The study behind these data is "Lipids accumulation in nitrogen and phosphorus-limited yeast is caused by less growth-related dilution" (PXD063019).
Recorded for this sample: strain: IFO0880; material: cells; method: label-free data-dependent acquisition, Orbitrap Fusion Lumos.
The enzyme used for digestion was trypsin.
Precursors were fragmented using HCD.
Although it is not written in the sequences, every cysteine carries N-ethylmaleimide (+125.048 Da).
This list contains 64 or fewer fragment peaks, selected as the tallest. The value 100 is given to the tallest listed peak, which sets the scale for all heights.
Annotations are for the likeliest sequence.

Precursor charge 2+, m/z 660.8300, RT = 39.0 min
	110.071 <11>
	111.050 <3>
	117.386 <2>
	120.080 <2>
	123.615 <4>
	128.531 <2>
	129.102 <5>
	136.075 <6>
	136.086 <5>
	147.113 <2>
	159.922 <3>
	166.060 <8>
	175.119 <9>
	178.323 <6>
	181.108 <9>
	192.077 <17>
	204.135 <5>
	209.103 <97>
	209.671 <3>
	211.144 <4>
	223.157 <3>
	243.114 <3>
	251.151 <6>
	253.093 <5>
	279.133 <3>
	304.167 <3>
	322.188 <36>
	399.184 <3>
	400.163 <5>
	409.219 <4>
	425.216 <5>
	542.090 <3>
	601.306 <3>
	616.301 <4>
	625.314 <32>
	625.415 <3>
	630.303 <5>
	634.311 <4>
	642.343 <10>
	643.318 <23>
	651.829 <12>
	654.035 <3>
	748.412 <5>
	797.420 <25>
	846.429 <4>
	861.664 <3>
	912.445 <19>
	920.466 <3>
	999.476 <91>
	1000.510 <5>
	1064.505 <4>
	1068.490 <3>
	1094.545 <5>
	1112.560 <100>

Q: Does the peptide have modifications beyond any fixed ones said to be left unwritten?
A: Modifications to report: none.

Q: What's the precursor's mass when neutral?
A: It is 1319.645 Da, since (m/z − 1.00728) × 2 gives that value.

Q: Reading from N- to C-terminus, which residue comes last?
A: Arginine, symbol R.

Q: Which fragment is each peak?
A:
- 110.071: imm. H
- 136.075: imm. Y
- 175.119: y(1)
- 181.108: a(2)
- 209.103: b(2)
- 223.157: int. HL-CO
- 251.151: int. HL
- 322.188: b(3)
- 409.219: b(4)
- 425.216: y(3)
- 625.314: y(11)++
- 651.829: parent-H2O++
- 797.420: y(7)
- 912.445: y(8)
- 999.476: y(9)
- 1094.545: y(10)-H2O
- 1112.560: y(10)

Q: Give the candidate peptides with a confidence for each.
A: AHLSDGTTISYR
Estimated probability: 0.99